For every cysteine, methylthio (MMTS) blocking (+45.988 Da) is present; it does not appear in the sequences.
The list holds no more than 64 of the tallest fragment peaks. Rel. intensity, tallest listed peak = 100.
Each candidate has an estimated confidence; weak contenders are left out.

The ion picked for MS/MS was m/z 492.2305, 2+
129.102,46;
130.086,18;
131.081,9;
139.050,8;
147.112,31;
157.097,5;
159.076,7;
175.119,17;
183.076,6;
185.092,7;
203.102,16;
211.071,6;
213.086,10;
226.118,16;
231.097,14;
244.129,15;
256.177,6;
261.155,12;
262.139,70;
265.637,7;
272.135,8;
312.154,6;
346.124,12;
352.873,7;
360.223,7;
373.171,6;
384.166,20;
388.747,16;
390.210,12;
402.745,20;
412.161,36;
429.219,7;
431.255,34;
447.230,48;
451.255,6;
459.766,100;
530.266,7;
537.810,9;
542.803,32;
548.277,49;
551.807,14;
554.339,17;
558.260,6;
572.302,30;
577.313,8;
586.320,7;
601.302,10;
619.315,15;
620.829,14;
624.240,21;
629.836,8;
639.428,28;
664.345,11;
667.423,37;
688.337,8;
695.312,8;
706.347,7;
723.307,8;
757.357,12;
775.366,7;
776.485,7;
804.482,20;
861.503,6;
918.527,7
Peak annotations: {"y1 +K": 147.11, "y2 +N": 261.16, "y3 +V": 360.22, "y5 +PD": 572.30, "b3 +(-17.03)-QYH": 412.16, "b5 +PD": 624.24, "b6 +V": 723.31, "y1-H2O": 129.10, "y1-NH3": 130.09, "y2-NH3": 244.13, "a3": 384.17, "a6": 695.31}
Top candidate: (-17.03)-QYHPDVNK
Confidence: fairly high, 95%
Mods: cyclisation to pyroglutamate on the N-terminus | Precursor error: -4.5 ppm | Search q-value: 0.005 | Neutral mass: 982.446 Da | Residues whose order the peaks leave open: Q1-H3, P4-D5

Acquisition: Species of origin: Marchantia polymorpha. Protease: trypsin. Instrument: Orbitrap Exploris 480 (fragmentation by HCD).